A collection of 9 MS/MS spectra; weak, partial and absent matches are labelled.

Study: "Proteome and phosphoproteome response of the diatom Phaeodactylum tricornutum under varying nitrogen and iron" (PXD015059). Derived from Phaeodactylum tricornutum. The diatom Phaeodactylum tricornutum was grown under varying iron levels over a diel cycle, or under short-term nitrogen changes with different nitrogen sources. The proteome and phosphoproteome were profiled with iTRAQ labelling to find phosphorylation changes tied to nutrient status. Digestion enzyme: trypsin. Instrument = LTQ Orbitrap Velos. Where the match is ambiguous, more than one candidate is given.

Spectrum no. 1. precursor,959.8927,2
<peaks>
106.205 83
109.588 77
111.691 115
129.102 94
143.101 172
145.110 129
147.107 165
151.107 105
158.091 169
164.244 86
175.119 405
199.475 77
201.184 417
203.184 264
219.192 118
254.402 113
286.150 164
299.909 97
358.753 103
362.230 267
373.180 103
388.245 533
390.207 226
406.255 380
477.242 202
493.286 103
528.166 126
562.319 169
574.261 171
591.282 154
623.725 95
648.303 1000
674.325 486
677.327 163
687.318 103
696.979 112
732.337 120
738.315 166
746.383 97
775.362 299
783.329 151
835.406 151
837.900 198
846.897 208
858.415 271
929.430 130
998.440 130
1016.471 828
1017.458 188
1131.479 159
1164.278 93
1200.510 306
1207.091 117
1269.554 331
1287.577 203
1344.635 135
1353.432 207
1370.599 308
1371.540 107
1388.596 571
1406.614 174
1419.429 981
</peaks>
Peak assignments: none
Candidate: no peptide assigned

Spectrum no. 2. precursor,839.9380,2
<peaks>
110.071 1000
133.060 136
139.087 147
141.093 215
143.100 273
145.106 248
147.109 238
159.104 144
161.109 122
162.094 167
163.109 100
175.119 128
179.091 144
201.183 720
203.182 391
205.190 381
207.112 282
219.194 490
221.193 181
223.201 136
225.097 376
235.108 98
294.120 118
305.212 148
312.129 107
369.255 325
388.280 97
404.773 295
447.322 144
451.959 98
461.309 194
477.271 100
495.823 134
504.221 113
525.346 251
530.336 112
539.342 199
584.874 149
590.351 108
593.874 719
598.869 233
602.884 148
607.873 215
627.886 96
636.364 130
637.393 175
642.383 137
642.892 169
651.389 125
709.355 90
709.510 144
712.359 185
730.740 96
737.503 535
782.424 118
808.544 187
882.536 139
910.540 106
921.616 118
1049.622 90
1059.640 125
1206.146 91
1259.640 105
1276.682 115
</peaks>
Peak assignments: 110.071: imm. H; 133.060: y1+; 294.120: SHS-H2O internal; 305.212: whole tag; 312.129: SHS internal; 495.823: b4-H3PO4++; 504.221: y4+; 539.342: b5-H3PO4++; 607.873: b6-H3PO4++; 651.389: b7-H3PO4++; 709.510: a1+; 737.503: b1+; 808.544: b2+; 921.616: b3+
Candidate: (itraq8)-K(itraq8)ALS(ph)SHSFN 60%; else (itraq8)-K(itraq8)ALSS(ph)HSFN 30%
The peaks do not settle the modification site.

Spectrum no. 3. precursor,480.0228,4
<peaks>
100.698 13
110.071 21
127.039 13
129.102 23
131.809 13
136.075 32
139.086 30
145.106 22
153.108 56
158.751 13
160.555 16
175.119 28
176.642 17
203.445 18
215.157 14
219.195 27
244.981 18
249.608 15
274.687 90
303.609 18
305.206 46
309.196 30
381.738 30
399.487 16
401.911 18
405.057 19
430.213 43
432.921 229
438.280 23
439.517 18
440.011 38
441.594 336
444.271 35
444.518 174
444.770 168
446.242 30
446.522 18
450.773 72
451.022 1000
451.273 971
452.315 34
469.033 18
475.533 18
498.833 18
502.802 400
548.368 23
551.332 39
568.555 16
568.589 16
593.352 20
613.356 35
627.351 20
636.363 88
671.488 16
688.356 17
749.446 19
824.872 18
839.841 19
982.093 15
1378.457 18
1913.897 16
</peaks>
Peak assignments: 274.687: y2++; 309.196: y3-H3PO4++; 381.738: b4++; 438.280: b5++; 502.802: b6++; 548.368: y2+; 551.332: b7++; 636.363: b9-H3PO4++
Candidate: (itraq8)-STLRLEPTS(ph)PK(itraq8) 35%

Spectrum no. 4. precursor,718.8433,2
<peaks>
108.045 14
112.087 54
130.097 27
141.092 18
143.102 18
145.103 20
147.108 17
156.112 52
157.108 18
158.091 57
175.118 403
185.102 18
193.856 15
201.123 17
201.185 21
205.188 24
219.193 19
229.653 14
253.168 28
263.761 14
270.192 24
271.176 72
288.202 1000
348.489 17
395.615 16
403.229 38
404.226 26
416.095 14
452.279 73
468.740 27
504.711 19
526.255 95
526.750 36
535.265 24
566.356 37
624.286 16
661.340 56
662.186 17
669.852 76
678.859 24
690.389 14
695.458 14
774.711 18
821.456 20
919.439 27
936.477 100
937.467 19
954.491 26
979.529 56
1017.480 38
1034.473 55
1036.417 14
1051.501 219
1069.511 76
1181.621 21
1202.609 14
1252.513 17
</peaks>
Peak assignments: 112.087: imm. R-NH3; 157.108: y1-H2O+; 158.091: y1-NH3+; 175.118: y1+; 270.192: y2-H2O+; 271.176: y2-NH3+; 288.202: y2+; 403.229: y3+; 452.279: b1+; 468.740: b6-H3PO4++; 526.255: b7-H3PO4++; 669.852: p-H3PO4++; 821.456: b5-H3PO4+; 919.439: b5+; 936.477: b6-H3PO4+; 1051.501: b7-H3PO4+
Candidate: (itraq8)-FRS(ph)GSDDIR 50%; else (itraq8)-FRSGS(ph)DDIR 30%
The peaks do not settle the modification site.

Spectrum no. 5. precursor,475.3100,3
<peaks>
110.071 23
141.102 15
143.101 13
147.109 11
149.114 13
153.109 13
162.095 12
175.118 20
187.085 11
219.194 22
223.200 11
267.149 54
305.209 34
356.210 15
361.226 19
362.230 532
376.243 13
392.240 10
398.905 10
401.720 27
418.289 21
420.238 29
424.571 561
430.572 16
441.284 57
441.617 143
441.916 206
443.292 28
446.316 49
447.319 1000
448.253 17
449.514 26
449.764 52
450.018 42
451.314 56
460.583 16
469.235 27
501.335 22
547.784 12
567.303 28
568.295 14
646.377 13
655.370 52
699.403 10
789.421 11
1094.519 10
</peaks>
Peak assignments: none
Candidate: unidentified

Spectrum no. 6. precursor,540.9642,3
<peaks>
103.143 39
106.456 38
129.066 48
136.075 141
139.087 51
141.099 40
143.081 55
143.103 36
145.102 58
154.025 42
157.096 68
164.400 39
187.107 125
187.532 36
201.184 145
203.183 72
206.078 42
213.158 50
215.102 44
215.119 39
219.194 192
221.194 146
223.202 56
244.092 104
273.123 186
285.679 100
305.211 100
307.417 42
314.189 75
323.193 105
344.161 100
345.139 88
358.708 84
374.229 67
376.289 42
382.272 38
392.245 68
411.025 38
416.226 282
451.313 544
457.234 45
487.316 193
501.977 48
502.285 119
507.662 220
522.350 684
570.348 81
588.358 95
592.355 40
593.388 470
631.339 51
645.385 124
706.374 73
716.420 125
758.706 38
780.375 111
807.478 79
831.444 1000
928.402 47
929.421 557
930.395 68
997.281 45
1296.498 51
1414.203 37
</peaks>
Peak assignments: 129.066: GA internal; 143.081: AA internal; 187.107: DV-CO internal; 215.102: DV internal; 244.092: GAD internal; 305.211: whole tag; 392.245: b1+; 451.313: y1+; 487.316: b2-H2O+; 522.350: y2+; 588.358: b3-H3PO4+; 593.388: y3+; 645.385: b4-H3PO4+; 716.420: b5-H3PO4+; 807.478: y5+; 831.444: b6-H3PO4+; 929.421: b6+
Candidate: (itraq8)-SIT(ph)GADVAAK(itraq8) 60%; else (itraq8)-S(ph)ITGADVAAK(itraq8) 40%
The peaks do not settle the modification site.

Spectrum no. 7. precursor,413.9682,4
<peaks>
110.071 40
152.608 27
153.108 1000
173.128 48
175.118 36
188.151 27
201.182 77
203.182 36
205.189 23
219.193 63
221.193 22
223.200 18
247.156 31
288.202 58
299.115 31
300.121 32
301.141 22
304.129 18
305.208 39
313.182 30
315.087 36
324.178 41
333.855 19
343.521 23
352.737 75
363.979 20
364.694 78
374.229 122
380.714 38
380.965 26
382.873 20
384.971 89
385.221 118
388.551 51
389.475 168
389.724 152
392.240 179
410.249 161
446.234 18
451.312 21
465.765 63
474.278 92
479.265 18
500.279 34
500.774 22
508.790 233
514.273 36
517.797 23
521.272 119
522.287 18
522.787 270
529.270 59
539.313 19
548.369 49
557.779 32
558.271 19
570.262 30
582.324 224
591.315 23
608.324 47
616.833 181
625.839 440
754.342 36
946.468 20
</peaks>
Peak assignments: 305.208: whole tag; 352.737: y3++; 389.475: p-H3PO4++++; 389.724: p-H3PO4++++ isotope; 392.240: b1+; 410.249: y4++; 451.312: y1+; 465.765: y5-NH3++; 474.278: y5++; 508.790: y6-H3PO4++; 539.313: b2+; 548.369: y2+; 557.779: y6++; 582.324: y7-H3PO4++; 608.324: b3-H3PO4+
Candidate: (itraq8)-SFS(ph)QDRPK(itraq8) 95%
Mass error: -6.5 ppm | Residues whose order the peaks leave open: none

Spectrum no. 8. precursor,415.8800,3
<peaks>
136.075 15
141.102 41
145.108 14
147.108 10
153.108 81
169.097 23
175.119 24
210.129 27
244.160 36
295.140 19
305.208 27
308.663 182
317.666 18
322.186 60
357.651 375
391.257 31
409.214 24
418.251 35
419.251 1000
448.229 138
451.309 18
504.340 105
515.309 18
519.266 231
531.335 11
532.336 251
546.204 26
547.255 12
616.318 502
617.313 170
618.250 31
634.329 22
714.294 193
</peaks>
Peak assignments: 141.102: PA-CO internal; 169.097: PA internal; 175.119: y1+; 308.663: y6-H3PO4++; 322.186: y2+; 357.651: y6++; 391.257: a1+; 419.251: b1+; 448.229: y4-H3PO4+; 504.340: a2+; 515.309: b2-NH3+; 519.266: y5-H3PO4+; 532.336: b2+; 546.204: y4+; 616.318: y6-H3PO4+; 714.294: y6+
Candidate: (itraq8)-NLPAGS(ph)FR 90%
Mass error: -3.2 ppm | Residues whose order the peaks leave open: P3-A4, G5-S6

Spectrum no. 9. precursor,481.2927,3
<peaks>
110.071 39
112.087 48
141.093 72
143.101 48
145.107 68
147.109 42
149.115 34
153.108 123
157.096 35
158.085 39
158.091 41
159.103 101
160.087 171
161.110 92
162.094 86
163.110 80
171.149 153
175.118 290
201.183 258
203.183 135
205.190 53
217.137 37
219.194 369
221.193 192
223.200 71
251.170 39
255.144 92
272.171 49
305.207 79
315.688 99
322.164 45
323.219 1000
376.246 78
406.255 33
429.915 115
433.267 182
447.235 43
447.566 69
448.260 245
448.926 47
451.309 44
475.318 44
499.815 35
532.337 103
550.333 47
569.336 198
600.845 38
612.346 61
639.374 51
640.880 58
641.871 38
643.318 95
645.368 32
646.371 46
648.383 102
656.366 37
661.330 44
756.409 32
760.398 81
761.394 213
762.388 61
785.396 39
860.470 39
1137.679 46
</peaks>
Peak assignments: 112.087: imm. R-NH3; 158.091: y1-NH3+; 175.118: y1+; 255.144: y2-NH3+; 272.171: y2+; 499.815: b3++; 550.333: b4++
Candidate: (itraq8)-FNK(itraq8)TAPR 70%